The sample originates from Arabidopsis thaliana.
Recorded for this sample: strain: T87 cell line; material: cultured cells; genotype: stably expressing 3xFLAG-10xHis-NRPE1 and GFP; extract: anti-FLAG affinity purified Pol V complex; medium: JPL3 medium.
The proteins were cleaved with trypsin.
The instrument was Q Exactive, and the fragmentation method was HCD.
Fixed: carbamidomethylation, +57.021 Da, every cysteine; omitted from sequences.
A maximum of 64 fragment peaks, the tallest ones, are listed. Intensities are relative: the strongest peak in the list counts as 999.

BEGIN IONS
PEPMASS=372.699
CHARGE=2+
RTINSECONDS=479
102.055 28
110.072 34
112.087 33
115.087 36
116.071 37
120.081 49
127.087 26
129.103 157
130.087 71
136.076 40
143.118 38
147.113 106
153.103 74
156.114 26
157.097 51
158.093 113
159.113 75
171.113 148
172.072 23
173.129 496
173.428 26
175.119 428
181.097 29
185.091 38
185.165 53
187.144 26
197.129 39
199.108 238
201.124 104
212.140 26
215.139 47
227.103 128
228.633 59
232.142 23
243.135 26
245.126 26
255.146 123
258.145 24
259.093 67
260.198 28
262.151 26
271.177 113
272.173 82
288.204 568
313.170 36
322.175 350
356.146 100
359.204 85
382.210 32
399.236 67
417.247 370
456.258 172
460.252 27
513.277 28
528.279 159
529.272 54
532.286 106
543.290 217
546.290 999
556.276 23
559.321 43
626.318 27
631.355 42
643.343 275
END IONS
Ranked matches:
  TPENVGK: 0.98
Chemical formula: C31H53N9O12 | Bonds covered: 4 of 6 | Order not shown by the fragments: N4-G6
Ions assigned: 102.055 Imm-E, 129.103 y1-H2O, 130.087 y1-NH3, 147.113 y1, 171.113 a2, 181.097 b2-H2O, 199.108 b2, 313.170 y6-H2O 2+, 322.175 y6 2+, 399.236 y4-H2O, 417.247 y4, 528.279 y5-H2O, 546.290 y5, 626.318 y6-NH3, 643.343 y6